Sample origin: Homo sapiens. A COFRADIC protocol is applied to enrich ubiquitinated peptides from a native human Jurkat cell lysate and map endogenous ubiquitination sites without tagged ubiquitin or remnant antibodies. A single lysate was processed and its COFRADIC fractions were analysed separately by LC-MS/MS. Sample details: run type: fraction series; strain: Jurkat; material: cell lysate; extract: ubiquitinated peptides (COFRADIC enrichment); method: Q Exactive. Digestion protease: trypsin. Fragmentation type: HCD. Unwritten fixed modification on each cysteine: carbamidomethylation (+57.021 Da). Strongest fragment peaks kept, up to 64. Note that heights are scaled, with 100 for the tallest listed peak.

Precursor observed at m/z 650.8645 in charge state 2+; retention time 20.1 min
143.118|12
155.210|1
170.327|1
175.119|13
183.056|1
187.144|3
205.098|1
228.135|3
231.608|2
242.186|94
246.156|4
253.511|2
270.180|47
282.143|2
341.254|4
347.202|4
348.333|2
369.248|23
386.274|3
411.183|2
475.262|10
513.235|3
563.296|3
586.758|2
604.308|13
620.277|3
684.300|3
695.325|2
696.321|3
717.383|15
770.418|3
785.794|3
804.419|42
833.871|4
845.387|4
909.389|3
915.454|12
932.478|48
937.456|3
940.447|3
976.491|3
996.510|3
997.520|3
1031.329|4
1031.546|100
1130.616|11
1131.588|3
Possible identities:
  [+42.0106]-KVVQSLEQTAR | medium
  K[+42.0106]VVQSLEQTAR | very low
Protein match: Translin (TSN, Q15631) | Location: 26-36 | Measured neutral mass: 1299.714 Da
Peak identities, assuming the first:
mz,ion
143.118,a1
175.119,y1
228.135,int VQ
242.186,a2
246.156,y2
270.180,b2
341.254,a3
347.202,y3
369.248,b3
475.262,y4
604.308,y5
717.383,y6
804.419,y7
915.454,y8-NH3
932.478,y8
1031.546,y9
1130.616,y10